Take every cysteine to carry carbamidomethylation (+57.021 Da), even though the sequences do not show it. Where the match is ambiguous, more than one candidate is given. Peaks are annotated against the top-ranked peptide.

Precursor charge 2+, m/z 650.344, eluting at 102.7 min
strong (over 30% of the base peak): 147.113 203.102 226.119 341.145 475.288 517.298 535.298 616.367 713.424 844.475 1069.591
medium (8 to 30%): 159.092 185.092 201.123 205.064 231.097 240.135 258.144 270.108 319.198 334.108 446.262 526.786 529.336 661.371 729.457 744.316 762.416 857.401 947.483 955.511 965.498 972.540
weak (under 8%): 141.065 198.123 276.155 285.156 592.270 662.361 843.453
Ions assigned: 147.113 (y1) | 276.155 (y2) | 446.262 (y4) | 517.298 (y5) | 616.367 (y6) | 729.457 (y7) | 844.475 (y8) | 972.540 (y9) | 1069.591 (y10) | 535.298 (y10^2+) | 231.097 (b2) | 258.144 (y2-18) | 955.511 (y9-17) | 526.786 (y10-17^2+) | 203.102 (a2) | 198.123 (PQ-28 internal) | 226.119 (PQ internal) | 341.145 (PQD internal)
Putative peptide: TEPQDIVAGLEK (very strong)
Mods: none; Chemical formula: C56H94N14O21; Calculated mass: 1298.6718 Da; Matched intensity: 65%; Bonds covered: 9 of 11; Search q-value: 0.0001; Measured neutral mass: 1298.673 Da; Stretches of unproven order: T1-E2, G9-L10

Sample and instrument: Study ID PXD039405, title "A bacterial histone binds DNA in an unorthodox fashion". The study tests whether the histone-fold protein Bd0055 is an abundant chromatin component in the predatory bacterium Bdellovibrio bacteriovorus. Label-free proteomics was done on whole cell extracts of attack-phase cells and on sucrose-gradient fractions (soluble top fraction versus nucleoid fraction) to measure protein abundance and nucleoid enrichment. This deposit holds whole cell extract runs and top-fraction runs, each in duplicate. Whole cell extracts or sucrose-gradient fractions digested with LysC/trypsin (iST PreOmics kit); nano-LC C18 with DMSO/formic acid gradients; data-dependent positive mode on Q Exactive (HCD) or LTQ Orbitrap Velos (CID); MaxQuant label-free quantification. Sample conditions: organism: Bdellovibrio bacteriovorus; material: cells; extract: whole cell extract; method: Q Exactive, HCD, 120 min gradient. The proteins had been digested by trypsin. Ions fragmented via HCD.